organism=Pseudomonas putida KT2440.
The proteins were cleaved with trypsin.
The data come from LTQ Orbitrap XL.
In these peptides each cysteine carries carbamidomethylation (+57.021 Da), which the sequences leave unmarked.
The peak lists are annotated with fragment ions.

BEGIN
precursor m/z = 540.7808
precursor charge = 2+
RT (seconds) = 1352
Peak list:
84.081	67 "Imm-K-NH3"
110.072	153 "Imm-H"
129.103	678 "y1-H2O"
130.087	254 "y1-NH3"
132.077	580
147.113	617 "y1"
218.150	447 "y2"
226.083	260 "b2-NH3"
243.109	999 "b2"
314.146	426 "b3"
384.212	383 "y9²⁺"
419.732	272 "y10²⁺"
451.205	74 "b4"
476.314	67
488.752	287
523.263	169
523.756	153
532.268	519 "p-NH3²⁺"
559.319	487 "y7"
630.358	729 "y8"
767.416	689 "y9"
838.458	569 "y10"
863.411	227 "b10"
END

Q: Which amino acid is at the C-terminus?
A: The residue is lysine (K).

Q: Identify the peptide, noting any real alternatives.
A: NQAHAGAAAAAK
Posterior probability: 0.99
Next best: -